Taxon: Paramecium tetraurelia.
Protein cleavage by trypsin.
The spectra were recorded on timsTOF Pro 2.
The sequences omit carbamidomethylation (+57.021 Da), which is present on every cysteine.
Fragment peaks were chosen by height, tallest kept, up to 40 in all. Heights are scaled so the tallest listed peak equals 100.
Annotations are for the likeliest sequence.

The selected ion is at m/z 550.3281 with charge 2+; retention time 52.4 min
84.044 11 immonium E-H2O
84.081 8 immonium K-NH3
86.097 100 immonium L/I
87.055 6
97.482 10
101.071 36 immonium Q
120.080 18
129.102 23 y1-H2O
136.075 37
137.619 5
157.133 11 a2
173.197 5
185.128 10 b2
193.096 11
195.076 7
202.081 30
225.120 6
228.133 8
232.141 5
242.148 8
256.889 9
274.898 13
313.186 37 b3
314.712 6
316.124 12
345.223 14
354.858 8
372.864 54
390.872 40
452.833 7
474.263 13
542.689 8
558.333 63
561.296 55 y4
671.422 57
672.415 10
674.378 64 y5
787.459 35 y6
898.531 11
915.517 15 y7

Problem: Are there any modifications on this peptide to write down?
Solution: The answer is no.

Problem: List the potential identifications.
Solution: ALQILREEK
Confidence: high, 95%
Other candidates: n/a

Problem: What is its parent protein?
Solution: Uncharacterized protein (GSPATT00038909001, A0CRZ2), residues 131 to 139.

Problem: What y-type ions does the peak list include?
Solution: y4, y5, y6 and y7.

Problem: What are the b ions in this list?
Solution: b2 and b3.

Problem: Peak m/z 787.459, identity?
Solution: m/z 787.459 corresponds to y6, i.e. the last 6 residues (ILREEK), charge 1+.